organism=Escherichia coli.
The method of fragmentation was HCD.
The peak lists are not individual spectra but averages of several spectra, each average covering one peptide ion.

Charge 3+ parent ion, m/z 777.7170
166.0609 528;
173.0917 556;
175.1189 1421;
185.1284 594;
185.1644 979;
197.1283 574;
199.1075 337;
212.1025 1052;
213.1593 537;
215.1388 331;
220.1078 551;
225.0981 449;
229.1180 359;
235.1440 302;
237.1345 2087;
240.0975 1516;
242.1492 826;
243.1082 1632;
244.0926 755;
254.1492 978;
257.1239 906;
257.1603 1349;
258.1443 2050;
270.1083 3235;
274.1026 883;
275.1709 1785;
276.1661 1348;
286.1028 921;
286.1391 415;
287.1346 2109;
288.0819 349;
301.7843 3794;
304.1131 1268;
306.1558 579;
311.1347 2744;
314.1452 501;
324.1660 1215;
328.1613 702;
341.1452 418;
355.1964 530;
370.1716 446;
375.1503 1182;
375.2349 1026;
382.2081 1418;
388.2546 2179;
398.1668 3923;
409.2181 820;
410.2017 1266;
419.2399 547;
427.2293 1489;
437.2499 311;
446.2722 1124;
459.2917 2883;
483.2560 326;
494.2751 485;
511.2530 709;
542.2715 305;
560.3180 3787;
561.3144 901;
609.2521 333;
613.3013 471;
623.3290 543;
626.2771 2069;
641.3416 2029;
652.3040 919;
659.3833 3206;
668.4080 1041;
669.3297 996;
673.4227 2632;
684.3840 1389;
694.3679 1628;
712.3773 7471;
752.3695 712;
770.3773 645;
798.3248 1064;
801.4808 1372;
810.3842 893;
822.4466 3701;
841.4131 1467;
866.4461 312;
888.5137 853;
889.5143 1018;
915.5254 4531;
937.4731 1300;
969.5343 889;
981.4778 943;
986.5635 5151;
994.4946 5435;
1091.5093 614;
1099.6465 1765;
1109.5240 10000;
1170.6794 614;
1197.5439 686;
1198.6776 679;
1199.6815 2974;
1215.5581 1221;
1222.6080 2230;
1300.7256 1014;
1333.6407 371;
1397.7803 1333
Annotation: y1+ +R (175.1189); y2+ +T (276.1661); y3+ +V (375.2349); y4+ +A (446.2722); y5+ +N (560.3180); y6+ +V (659.3833); y7+ +Y (822.4466); y8+ +D (937.4731); y9+ +G (994.4946); y15++ (810.3842); b2+ +VH (237.1345); b3+ +S (324.1660); b4+ +I (437.2499); b5+ +G (494.2751); b6+ +F (641.3416); b7+ +A (712.3773); b9+ +PG (866.4461); b10+ +D (981.4778); b13++ +QLD (669.3297); y12-NH3+ (1333.6407); b3-H2O+ (306.1558); b4-H2O+ (419.2399); b6-H2O+ (623.3290); b7-H2O+ (694.3679); a7+ (684.3840); internal-SIG (258.1443); internal-PGD (270.1083); internal-LDG (286.1391); internal-DGD (288.0819); internal-APGD (341.1452); internal-PGDQ (398.1668); internal-PGDQL (511.2530); internal-PGDQLD (626.2771); y5+ iso1 (561.3144)
Candidate sequences:
#1 VHSIGFAPGDQLDGDYVNAVTR 99%
Mods: none; Theoretical neutral mass: 2330.1291 Da; Share of listed intensity explained: 40%; Cleavages seen: 17 of 21; Protein's organism: Escherichia coli; Order not fixed by the main ion series: V1-H2, P8-G9, Q11-D13